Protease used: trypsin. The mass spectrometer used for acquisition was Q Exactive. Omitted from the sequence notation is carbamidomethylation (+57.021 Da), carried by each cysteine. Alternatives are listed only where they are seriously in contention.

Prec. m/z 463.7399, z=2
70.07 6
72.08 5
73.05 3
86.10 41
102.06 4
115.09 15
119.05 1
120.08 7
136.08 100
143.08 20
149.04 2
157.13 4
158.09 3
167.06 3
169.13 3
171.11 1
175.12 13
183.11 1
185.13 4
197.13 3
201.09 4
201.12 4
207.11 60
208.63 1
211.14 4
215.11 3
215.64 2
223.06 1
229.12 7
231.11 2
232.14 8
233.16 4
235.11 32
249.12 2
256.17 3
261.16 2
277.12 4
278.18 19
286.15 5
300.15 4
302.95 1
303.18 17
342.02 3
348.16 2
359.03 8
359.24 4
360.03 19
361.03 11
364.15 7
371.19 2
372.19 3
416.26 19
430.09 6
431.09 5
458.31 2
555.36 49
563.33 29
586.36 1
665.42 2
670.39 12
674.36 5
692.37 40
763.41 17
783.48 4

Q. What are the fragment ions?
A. y1 (175.12), y2 (232.14), y3 (303.18), y4 (416.26), y4++ (208.63), y5 (563.33), y6 (692.37), y7 (763.41), b2 (235.11), b3 (364.15), y1-NH3 (158.09), y2-NH3 (215.11), y3-NH3 (286.15), y6-H2O (674.36), a2 (207.11), int LA-CO (157.13), int LA (185.13), int AE (201.09), int FL-CO (233.16), int EF-CO (249.12), int FL (261.16), int EF (277.12), int AEF (348.16), Imm-L/I (86.10), Imm-E (102.06), Imm-F (120.08), Imm-Y (136.08)

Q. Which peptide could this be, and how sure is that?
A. YAEFLAGR
Match confidence: 99%
Another precursor seems to contribute: AALDPVLAR (2+), giving b2 (143.08), b3 (256.17), y3 (359.24), b4 (371.19), y4 (458.31), y5 (555.36), y6 (670.39), y7 (783.48)